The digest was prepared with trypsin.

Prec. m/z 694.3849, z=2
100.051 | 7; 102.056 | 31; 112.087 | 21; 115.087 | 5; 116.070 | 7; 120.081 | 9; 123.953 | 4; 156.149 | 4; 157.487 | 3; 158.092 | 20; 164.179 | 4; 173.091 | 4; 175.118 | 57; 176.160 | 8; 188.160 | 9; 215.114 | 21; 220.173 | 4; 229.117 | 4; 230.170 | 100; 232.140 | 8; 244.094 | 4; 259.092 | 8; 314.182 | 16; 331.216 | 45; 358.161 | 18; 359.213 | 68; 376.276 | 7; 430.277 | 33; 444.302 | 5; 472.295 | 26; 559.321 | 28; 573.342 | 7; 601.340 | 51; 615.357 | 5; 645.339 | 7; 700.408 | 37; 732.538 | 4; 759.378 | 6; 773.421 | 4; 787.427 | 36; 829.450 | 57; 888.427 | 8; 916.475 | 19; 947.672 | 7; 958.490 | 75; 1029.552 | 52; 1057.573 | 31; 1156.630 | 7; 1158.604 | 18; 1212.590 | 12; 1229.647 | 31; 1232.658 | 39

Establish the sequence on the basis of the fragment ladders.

From precursor m/z 694.3849 and charge 2+, the neutral mass comes to 1386.755 Da.

y ions, from the C-terminus, starting at water plus a proton (19.018):
y1 175.118: +156.100 = R
y2 232.140: +57.022 = G
y4 430.277: +198.137 = a mass that would fit V + V
y5 559.321: +129.044 = E
y7 787.427: +228.106 = a gap consistent with D + L/I, or E + V, or M + P
y8 916.475: +129.048 = E
y9 1029.552: +113.077 = L/I
Spacing between the final y ion and MH+: 358.21 = E with the terminal +229.16

Stepping through the b ions from the N-terminus, beginning from a proton (1.007):
b1 359.213: +358.206 = E with the terminal +229.16
b2 472.295: +113.082 = L/I
b3 601.340: +129.045 = E
b4 700.408: +99.068 = V
b5 829.450: +129.042 = E
b6 958.490: +129.040 = E
b7 1057.573: +99.083 = V
b8 1156.630: +99.057 = V
Difference between MH+ less water and the last b ion: 213.12 = a gap consistent with G + R, or N + V

Peptide match (+229.16)-EIEVEEVVGR; calc. mass 1386.756 Da. Telling L from I takes more than these masses.

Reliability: almost certain, 99%
Interpreted peaks: 102.056 imm. E | 112.087 imm. R-NH3 | 158.092 y1-NH3+ | 175.118 y1+ | 215.114 y2-NH3+ | 229.117 EV internal | 230.170 intact tag | 232.140 y2+ | 259.092 EE internal | 314.182 y3-NH3+ | 331.216 a1+ | 358.161 EVE internal | 359.213 b1+ | 430.277 y4+ | 444.302 a2+ | 472.295 b2+ | 559.321 y5+ | 573.342 a3+ | 601.340 b3+ | 700.408 b4+ | 787.427 y7+ | 829.450 b5+ | 916.475 y8+ | 958.490 b6+ | 1029.552 y9+ | 1057.573 b7+ | 1156.630 b8+